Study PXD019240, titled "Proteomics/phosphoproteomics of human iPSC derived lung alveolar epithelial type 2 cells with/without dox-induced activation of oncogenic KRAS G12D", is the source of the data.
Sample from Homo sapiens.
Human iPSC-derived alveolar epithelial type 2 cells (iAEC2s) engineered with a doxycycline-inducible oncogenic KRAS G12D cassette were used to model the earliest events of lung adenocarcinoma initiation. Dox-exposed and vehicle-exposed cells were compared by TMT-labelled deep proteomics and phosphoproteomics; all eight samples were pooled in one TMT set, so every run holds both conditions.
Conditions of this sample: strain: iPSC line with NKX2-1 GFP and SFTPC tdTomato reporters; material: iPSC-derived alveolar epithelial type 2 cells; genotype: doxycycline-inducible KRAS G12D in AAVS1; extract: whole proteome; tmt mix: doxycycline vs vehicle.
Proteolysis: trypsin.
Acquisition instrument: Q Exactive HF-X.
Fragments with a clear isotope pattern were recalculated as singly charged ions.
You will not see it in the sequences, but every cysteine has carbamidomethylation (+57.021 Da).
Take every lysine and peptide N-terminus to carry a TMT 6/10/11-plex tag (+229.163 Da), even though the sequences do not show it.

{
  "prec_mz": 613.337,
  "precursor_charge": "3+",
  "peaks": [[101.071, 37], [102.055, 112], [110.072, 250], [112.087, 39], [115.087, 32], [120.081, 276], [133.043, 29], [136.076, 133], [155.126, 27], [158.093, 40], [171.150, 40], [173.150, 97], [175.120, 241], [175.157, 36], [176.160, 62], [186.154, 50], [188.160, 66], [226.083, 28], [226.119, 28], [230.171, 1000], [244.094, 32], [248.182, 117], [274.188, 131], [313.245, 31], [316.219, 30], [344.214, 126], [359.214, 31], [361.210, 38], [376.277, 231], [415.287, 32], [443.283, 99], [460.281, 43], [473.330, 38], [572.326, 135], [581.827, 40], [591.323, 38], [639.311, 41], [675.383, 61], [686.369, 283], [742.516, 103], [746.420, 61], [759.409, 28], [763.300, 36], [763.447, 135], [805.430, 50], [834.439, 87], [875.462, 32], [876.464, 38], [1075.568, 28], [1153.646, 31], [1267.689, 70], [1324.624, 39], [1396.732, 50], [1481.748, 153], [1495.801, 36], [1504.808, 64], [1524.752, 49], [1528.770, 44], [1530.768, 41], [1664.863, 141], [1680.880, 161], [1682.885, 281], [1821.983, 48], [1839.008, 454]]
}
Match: NVENFLEACRK - almost certain, 99%
Share of listed intensity explained: 42%
Bonds covered: 6 of 10
Measured neutral mass: 1836.989 Da
Matched peaks:
230.171: tag ion
686.369: b4
120.081: Imm-F
376.277: y1
763.447: y4
572.326: b3
344.214: b1
102.055: Imm-E
443.283: b2
675.383: y3-NH3
746.420: y4-NH3
112.087: Imm-R-NH3
875.462: y5-NH3
415.287: a2
316.219: a1
133.043: Imm-C(cam)
1075.568: b7